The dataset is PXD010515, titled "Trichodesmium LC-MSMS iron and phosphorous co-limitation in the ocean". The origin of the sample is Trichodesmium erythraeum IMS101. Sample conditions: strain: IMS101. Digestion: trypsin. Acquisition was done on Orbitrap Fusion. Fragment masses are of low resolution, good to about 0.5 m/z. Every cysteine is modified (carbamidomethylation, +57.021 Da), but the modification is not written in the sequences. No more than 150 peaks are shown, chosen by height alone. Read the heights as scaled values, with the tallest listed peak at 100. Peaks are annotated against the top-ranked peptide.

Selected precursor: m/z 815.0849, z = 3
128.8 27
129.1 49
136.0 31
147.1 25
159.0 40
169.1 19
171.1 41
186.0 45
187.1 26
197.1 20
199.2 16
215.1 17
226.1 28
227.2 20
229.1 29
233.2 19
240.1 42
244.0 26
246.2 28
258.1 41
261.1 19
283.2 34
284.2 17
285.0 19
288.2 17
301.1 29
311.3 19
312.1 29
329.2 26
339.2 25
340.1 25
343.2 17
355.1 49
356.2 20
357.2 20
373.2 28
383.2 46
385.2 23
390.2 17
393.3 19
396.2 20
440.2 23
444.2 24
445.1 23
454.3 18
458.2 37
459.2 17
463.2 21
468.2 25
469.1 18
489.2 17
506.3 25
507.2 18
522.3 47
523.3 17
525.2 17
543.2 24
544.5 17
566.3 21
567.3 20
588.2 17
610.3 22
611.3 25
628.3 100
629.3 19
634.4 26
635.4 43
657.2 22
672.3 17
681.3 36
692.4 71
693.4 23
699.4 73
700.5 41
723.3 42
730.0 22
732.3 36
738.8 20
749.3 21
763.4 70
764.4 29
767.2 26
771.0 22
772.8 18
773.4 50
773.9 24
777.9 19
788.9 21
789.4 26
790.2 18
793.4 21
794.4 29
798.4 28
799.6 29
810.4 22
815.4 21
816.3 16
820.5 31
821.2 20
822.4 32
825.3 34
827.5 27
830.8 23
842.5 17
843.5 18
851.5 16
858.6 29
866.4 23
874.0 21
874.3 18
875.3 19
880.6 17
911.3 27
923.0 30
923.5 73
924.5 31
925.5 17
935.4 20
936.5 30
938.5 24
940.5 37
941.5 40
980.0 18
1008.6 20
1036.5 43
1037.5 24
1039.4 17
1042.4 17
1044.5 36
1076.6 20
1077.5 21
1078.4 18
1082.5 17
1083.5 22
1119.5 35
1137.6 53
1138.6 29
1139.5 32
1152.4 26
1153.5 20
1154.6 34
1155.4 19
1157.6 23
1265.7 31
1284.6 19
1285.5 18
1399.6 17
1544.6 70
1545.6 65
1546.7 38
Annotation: [(147.1, "y1 +K"), (246.2, "y2 +V"), (393.3, "y3 +F"), (506.3, "y4 +L"), (634.4, "y5 +K"), (749.3, "y6 +D"), (820.5, "y7 +A"), (935.4, "y8 +D"), (1082.5, "y9 +F"), (1284.6, "y11 +SD"), (1544.6, "y13 +PY"), (773.4, "y13++"), (923.0, "y16++ +DGK"), (1044.5, "y18++ +EI"), (1137.6, "y20++ +SV"), (171.1, "b2 +IG"), (258.1, "b3 +S"), (681.3, "b13++"), (129.1, "y1-H2O"), (229.1, "y2-NH3"), (240.1, "b3-H2O"), (339.2, "b4-H2O"), (468.2, "b5-H2O or y8++"), (136.0, "immonium Y"), (1285.5, "y11 M+1"), (1545.6, "y13 M+1")]
Potential peptides: {"IGSVEIDGKPYSDFDADKLFVK": "very high"}
Mods: none
Molecular formula: C112H171N25O36
Theoretical neutral mass: 2442.2319 Da
Matched intensity: 21%
Protein match: N-acyl-D-glucosamine 2-epimerase (Tery_5018, Q10UZ4)
Residues: 568-589
Protein's organism: Trichodesmium erythraeum
Precursor neutral mass: 2442.233 Da